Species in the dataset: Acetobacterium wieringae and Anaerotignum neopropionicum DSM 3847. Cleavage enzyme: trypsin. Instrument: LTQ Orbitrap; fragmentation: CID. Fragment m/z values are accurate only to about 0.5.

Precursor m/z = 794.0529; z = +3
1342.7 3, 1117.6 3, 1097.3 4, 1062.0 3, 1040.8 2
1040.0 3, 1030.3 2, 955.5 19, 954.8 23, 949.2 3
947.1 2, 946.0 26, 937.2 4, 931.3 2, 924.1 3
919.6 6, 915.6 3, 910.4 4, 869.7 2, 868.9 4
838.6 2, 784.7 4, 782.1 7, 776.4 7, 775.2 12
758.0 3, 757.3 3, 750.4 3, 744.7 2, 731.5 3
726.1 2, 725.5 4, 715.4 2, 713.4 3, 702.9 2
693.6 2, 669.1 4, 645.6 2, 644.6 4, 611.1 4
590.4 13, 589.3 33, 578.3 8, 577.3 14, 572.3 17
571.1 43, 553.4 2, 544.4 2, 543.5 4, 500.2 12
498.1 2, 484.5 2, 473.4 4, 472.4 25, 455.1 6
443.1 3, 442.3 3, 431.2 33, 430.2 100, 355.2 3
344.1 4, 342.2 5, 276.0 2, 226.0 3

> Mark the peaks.
y4 = 472.4, y4 M+1 = 473.4, y5 = 543.5, b11^2 = 669.1, y7 = 715.4, b12^2 = 725.5, b6 = 750.4, b15^2 = 868.9, b16^2 = 919.6, y17^2 = 924.1, y9 = 931.3, b17-H2O^2 = 946.0, b17^2 = 954.8, y19^2 = 1062.0, b20^2 = 1117.6

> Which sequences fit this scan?
C[+57.0215]PYISEESKELLSEATAPPMK (confidence 0.99)

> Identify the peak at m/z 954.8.
Peak at m/z 954.8, assigned b17^2: the first 17 residues (CPYISEESKELLSEATA), charge 2+.

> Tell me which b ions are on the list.
b6, b11, b12, b15, b16, b17 and b20.